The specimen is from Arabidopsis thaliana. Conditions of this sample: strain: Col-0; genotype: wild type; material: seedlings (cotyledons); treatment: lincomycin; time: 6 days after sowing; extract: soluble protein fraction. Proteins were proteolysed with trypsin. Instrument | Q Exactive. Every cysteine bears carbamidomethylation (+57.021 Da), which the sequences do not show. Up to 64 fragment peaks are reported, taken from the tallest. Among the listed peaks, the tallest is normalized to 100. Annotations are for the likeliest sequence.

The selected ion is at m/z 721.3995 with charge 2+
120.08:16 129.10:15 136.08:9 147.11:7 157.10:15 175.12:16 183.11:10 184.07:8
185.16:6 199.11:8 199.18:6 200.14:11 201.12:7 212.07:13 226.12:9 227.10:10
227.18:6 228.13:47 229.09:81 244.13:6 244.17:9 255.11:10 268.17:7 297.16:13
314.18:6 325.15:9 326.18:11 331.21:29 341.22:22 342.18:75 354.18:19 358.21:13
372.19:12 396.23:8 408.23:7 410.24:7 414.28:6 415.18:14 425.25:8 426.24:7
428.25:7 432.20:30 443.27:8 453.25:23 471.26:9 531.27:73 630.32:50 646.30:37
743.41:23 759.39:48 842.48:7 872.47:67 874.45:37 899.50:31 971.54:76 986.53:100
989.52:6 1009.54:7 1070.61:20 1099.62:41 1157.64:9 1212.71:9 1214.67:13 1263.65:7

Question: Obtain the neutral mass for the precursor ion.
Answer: Neutral mass: 1440.784 Da; formula: (m/z − 1.00728) × 2.

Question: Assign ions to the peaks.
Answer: a2 (129.10), b2 (157.10), y1 (175.12), int(LI-28) (199.18), a3 (200.14), int(LI) (227.18), b3 (228.13), b5-18 (354.18), b5 (372.19), y3-17 (415.18), y3 (432.20), a6 (443.27), b6-18 (453.25), b6 (471.26), y4 (531.27), y5 (646.30), y7 (872.47), y8 (971.54), y9 (1070.61), y10 (1157.64), y11 (1214.67)

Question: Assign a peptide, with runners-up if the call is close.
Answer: VGAGSVVLIDVPCR
Probability correct: 0.99
Close rivals: none found

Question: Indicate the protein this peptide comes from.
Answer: Serine acetyltransferase 5 (SAT5, Q42538), residues 256 to 269; it is shared, with other genes numbering 3.

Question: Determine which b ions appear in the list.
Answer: b2, b3, b5 and b6.

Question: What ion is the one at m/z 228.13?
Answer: Ion: b3. m/z: 228.13. Corresponds to the first 3 residues (VGA), charge 1+.

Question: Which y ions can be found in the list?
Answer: y1, y3, y4, y5, y7, y8, y9, y10 and y11.